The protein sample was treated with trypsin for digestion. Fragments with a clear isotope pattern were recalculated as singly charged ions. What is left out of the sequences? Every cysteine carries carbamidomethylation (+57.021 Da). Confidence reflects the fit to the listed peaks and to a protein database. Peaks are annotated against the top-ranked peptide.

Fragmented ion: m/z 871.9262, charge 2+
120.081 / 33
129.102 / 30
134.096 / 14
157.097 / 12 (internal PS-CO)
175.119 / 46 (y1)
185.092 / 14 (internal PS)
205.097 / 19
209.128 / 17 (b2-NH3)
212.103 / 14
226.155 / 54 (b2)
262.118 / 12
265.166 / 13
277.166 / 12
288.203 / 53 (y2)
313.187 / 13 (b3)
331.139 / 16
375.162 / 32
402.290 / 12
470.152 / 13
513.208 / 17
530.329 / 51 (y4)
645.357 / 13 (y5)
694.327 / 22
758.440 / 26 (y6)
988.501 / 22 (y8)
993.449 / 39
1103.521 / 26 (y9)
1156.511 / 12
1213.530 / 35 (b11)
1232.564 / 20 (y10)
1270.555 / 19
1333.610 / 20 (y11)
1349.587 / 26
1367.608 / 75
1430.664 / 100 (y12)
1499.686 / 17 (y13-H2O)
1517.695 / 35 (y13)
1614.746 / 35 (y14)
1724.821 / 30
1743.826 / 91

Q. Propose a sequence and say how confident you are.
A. KPSPTEDDDIDLELR - very strong, 99%

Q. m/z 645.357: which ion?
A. The peak at m/z 645.357 is y5: the last 5 residues (DLELR), charge 1+.

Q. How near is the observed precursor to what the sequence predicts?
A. With a calculated m/z of 871.9258, the error comes to +0.5 ppm.

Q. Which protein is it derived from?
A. Pre-mRNA-splicing factor SYF1 (LOC118273730, A0A2H1X083, Spodoptera frugiperda), residues 313 to 327; the same sequence is also encoded elsewhere (other genes: 1).